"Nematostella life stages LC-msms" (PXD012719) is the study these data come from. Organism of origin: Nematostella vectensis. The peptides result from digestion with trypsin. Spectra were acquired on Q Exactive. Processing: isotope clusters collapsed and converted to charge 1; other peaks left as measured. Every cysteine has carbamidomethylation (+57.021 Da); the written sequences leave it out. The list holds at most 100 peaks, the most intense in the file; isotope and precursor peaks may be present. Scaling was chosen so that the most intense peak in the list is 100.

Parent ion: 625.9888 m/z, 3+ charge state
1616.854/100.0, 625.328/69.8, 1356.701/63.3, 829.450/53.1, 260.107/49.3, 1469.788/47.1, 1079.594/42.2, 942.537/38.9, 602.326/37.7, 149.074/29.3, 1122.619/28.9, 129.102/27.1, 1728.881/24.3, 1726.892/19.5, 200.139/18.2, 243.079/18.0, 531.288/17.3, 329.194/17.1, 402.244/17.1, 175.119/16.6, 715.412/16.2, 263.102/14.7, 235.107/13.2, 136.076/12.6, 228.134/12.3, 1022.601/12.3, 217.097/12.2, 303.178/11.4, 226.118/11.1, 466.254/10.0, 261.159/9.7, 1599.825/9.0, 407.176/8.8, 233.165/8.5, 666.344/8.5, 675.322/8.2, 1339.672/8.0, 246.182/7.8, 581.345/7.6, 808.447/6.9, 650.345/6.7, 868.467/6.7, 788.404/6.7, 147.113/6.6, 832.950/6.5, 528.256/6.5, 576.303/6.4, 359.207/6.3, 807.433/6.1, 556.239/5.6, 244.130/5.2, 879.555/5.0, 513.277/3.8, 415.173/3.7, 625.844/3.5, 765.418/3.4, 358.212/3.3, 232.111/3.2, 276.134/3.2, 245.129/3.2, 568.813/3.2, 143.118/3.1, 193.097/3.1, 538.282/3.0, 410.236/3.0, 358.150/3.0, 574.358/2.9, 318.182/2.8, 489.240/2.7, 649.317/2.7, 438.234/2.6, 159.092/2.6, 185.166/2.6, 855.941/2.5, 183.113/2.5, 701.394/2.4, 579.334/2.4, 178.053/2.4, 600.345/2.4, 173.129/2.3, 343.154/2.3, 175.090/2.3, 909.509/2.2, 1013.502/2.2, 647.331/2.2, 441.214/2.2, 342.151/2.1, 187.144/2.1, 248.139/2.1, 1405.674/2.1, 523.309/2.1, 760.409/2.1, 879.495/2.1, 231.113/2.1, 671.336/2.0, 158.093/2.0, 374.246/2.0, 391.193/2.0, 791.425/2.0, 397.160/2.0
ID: FDFTDKPFIVQYEVK [good, 90%]
Mods: none; Chemical formula: C91H130N18O25; Precursor error: -0.5 ppm; Intensity explained: 14%; Bond coverage: 8 of 14; Source protein: Calnexin (NEMVEDRAFT_v1g80092, A7RFV3); Position in protein: 57-71
Ions assigned: 129.102 [y1-H2O] | 136.076 [imm(Y)] | 147.113 [y1] | 235.107 [a2] | 246.182 [y2] | 263.102 [b2] | 538.282 [y4] | 649.317 [y5-NH3] | 666.344 [y5] | 765.418 [y6] | 807.433 [y13++] | 855.941 [y14-H2O++] | 1122.619 [y9] | 1728.881 [y14]